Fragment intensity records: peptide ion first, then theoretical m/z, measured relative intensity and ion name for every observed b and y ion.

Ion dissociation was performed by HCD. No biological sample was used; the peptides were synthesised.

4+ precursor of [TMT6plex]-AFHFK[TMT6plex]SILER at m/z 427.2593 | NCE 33
[175.119, 25] y1
[293.171, 40] b3(2+)
[301.207, 22] b1
[304.162, 3] y2
[363.892, 23] b5(3+)
[366.705, 22] b4(2+)
[392.903, 17] b6(3+)
[417.246, 25] y3
[430.597, 3] b7(3+)
[448.276, 92] b2
[468.292, 2] b8(3+)
[487.813, 79] y6(2+)
[530.330, 9] y4
[545.334, 3] b5(2+)
[561.348, 100] y7(2+)
[585.335, 34] b3
[617.362, 36] y5
[629.877, 3] y8(2+)

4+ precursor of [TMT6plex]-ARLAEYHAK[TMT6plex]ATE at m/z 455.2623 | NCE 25
[148.060, 25] y1
[229.158, 8] b2(2+)
[249.108, 27] y2
[301.207, 4] b1
[320.145, 5] y3
[321.218, 3] b4(2+)
[357.536, 100] b7(3+)
[374.724, 5] y5(2+)
[381.215, 42] b8(3+)
[385.740, 64] b5(2+)
[443.253, 7] y6(2+)
[457.308, 5] b2
[467.271, 73] b6(2+)
[500.301, 86] b9(3+)
[523.980, 69] b10(3+)
[524.785, 22] y7(2+)
[535.801, 82] b7(2+)
[557.663, 25] b11(3+)
[571.319, 5] b8(2+)
[624.825, 4] y9(2+)
[677.403, 25] y4
[748.440, 27] y5

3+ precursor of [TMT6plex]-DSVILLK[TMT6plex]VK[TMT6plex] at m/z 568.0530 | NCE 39
[345.197, 38] b1
[376.276, 100] y1
[432.229, 16] b2
[473.347, 23] y4(2+)
[475.344, 36] y2
[529.889, 29] y5(2+)
[531.298, 32] b3
[614.407, 35] b7(2+)
[644.382, 49] b4
[679.481, 28] y8(2+)
[757.466, 39] b5
[832.602, 13] y3
[870.550, 16] b6

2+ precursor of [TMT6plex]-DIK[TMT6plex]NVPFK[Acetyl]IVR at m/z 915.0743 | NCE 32
[175.119, 26] y1
[274.187, 4] y2
[345.197, 22] b1
[387.271, 3] y3
[458.281, 8] b2
[514.829, 10] b5(2+)
[557.377, 4] y4
[636.889, 6] b7(2+)
[686.437, 10] y9(2+)
[721.942, 37] b8(2+)
[742.979, 100] y10(2+)
[778.484, 22] b9(2+)
[801.498, 24] y6
[815.539, 9] b3
[828.018, 11] b10(2+)
[900.567, 9] y7
[929.582, 16] b4
[1014.609, 11] y8
[1028.651, 19] b5
[1371.867, 6] y9
[1484.951, 7] y10

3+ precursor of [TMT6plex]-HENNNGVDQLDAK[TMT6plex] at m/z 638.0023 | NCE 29
[362.682, 4] b4(2+)
[367.229, 3] b1
[376.276, 23] y1
[402.245, 3] y5(2+)
[419.704, 11] b5(2+)
[447.313, 45] y2
[448.215, 86] b6(2+)
[459.758, 2] y6(2+)
[496.272, 3] b2
[497.749, 24] b7(2+)
[555.262, 46] b8(2+)
[562.340, 100] y3
[619.292, 63] b9(2+)
[675.424, 38] y4
[675.834, 22] b10(2+)
[724.358, 8] b4
[733.347, 13] b11(2+)
[803.482, 9] y5
[838.401, 5] b5
[895.422, 9] b6
[918.509, 28] y6
[994.490, 13] b7
[1109.517, 6] b8
[1237.576, 1] b9